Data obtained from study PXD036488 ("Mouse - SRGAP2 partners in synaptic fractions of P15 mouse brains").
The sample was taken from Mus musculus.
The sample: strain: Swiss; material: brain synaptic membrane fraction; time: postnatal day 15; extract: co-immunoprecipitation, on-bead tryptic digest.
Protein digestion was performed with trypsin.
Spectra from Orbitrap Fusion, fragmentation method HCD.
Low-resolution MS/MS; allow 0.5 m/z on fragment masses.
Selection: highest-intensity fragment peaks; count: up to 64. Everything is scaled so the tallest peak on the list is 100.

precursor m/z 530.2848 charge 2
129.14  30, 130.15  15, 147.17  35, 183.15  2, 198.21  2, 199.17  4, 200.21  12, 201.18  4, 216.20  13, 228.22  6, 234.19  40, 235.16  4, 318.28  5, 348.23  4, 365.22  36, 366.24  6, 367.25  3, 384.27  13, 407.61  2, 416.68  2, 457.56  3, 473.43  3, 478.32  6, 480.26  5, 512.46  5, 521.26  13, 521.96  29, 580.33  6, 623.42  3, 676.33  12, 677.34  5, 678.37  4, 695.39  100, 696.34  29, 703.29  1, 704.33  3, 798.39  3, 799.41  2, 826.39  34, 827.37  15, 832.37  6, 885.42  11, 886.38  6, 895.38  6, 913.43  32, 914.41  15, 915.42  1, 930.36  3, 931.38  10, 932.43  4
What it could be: {"NLRPVDMSK": "almost certain"}
Modifications: none | Chemical formula: C44H78N14O14S | Bond coverage: 7 of 8 | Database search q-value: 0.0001 | Organism: Mus musculus
Assigned peaks: {"695.39": "b6+", "234.19": "y2+", "365.22": "y3+", "147.17": "y1+", "826.39": "b7+", "913.43": "b8+", "129.14": "y1-H2O+", "696.34": "b6+ isotope", "827.37": "b7+ isotope", "914.41": "b8+ isotope", "384.27": "b3+", "216.20": "y2-H2O+", "521.26": "precursor-H2O++", "676.33": "y6+", "200.21": "a2+", "885.42": "a8+", "832.37": "y7+", "895.38": "b8-H2O+", "580.33": "b5+", "228.22": "b2+", "480.26": "y4+", "473.43": "y8++", "798.39": "a7+", "416.68": "y7++"}